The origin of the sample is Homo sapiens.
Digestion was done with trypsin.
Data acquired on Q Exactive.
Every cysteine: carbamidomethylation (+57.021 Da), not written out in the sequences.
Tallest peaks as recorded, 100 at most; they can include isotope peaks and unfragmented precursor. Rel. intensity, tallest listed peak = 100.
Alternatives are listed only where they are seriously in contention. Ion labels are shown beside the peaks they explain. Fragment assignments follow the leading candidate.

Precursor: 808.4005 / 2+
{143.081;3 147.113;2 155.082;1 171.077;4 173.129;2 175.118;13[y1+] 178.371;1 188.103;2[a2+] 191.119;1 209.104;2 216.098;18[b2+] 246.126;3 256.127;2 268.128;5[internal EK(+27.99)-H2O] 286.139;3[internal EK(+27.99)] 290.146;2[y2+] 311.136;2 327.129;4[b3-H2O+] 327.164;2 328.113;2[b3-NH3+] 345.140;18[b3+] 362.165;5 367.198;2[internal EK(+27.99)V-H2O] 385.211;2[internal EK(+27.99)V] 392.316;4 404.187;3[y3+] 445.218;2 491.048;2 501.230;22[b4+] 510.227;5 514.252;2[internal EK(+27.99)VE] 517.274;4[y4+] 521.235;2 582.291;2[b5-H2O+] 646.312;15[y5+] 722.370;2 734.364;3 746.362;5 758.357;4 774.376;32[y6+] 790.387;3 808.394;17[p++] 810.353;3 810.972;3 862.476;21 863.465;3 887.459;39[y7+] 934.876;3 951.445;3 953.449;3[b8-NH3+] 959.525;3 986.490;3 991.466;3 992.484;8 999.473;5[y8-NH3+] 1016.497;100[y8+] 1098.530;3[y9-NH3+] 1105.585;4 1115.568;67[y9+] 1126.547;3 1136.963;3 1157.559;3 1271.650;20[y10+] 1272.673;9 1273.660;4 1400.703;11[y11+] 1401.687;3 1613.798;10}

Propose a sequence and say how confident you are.
1. TNEK(+27.99)VELQELNDR	90%

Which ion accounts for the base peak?
The ion at m/z 1016.497 is y8+, corresponding to the last 8 residues (ELQELNDR), charge 1+.

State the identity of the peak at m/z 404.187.
The signal at m/z 404.187 is annotated y3+: the last 3 residues (NDR), charge 1+.